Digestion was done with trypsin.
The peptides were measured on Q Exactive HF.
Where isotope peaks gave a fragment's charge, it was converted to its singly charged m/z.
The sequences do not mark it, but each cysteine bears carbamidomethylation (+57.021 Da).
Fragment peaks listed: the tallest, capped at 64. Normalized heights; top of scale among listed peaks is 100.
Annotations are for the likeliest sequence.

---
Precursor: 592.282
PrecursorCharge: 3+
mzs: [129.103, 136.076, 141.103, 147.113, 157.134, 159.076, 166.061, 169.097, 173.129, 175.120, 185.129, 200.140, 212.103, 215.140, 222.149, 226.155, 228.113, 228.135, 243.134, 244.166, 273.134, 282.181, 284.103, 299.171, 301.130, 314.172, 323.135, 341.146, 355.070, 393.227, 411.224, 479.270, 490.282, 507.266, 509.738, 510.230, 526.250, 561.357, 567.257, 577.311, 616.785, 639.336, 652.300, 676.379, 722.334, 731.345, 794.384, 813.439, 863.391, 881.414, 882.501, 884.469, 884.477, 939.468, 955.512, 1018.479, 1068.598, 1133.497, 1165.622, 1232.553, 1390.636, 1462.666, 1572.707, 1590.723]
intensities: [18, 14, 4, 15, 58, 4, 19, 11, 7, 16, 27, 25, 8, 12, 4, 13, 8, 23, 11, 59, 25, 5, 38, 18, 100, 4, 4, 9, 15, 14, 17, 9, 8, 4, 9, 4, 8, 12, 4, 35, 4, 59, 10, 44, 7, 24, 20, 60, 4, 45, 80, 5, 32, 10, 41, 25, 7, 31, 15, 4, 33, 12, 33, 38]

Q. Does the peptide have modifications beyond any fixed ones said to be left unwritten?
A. Modifications to report: none.

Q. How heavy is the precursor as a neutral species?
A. Result 1773.824 Da; calc: (m/z − 1.00728) × 3.

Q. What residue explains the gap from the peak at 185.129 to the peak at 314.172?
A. The residue mass of glutamate (E) is 129.043, which matches the gap of 129.043.

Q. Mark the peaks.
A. 175.120: y1+ +R; 393.227: y3+ +AF; 794.384: y7+; 881.414: y8+ +S; 1018.479: y9+ +H; 509.738: y9++; 1133.497: y10+ +D; 567.257: y10++; 1232.553: y11+ +V; 616.785: y11++; 652.300: y12++ +A; 1390.636: y13+ +S; 731.345: y14++ +A; 1590.723: y15+ +E; 185.129: b2+ +AL; 314.172: b3+ +E; 863.391: y8-H2O+; 722.334: y14-H2O++; 1572.707: y15-H2O+; 157.134: a2+

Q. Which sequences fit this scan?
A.
  ALEASAVDHSSNAEAFR, confident

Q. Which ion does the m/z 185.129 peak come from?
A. Peak m/z 185.129 -> b2+: the first 2 residues (AL), charge 1+.

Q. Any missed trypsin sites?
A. No missed sites.